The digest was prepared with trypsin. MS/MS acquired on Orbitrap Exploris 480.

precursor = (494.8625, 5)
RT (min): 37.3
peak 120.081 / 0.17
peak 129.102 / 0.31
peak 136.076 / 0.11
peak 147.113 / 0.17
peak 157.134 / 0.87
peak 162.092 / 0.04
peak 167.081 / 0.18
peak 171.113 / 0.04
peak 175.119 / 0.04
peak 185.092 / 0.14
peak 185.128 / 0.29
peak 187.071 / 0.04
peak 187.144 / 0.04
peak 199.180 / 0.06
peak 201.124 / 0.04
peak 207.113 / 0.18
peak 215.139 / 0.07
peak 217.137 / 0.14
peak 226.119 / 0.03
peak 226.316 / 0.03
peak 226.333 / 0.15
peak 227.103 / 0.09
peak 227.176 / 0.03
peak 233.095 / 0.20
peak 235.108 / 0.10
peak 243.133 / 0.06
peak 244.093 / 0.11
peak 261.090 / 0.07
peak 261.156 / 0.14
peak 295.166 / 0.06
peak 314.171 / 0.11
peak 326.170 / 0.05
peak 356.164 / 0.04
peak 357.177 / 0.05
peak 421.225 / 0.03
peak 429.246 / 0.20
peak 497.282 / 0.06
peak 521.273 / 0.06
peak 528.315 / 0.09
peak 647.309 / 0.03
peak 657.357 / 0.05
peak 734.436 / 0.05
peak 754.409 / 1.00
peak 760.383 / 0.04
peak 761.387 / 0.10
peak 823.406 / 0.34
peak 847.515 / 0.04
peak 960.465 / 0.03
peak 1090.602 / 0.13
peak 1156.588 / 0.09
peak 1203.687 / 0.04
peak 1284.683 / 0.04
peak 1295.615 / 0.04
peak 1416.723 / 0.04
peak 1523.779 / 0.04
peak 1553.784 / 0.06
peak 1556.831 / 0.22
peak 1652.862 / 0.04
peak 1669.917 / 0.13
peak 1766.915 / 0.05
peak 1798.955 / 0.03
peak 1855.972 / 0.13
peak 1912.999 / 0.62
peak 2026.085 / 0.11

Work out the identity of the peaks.
y1 +K = 147.11; y2 +N = 261.16; y4 +HV = 497.28; y7 +PND = 823.41; y8 +H = 960.47; y10 +PV = 1156.59; y11 +K = 1284.68; y14 +GSK = 1556.83; y15 +L = 1669.92; y16 +E = 1798.96; y17 +G = 1855.97; y18 +G = 1913.00; y19 +L = 2026.09; b2 +AI = 185.13; b3 +E = 314.17; y1-18 = 129.10; a2 = 157.13; int LG = 171.11; int GE = 187.07; int IE-28 = 215.14; int EM-28 = 233.10; int IE = 243.13; int GGE = 244.09; int EM = 261.09; int LGGE = 357.18

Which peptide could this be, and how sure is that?
AIEMLGGELGSKKPVHPNDHVNK (prob. 99%)

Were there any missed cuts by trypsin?
It contains 1, located after K12.

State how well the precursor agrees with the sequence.
Against the calculated m/z of 494.8632, the error is -1.5 ppm.

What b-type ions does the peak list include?
b2 and b3.